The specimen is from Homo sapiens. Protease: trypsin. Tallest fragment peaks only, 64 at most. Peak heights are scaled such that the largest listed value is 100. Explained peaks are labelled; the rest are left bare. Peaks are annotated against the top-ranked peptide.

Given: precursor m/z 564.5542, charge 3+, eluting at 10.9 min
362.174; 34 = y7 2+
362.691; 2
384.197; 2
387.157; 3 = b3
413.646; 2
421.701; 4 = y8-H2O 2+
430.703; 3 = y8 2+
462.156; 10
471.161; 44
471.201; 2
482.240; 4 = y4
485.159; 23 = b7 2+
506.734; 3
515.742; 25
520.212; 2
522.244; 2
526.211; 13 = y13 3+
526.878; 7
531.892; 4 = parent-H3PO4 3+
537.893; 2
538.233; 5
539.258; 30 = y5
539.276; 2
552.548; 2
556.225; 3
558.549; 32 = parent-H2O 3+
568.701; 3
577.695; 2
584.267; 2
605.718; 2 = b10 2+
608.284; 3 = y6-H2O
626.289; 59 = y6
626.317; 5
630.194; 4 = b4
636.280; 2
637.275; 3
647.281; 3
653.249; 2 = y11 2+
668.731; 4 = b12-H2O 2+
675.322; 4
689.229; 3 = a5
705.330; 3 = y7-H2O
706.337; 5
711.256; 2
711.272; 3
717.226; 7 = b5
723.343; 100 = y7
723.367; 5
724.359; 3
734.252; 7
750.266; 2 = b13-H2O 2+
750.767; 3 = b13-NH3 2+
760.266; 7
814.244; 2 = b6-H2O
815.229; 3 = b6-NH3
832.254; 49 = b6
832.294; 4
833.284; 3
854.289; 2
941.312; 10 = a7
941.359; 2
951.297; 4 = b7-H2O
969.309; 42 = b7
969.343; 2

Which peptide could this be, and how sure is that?
DRDY(+79.97)SDHPSGGSYR
Confidence: 0.99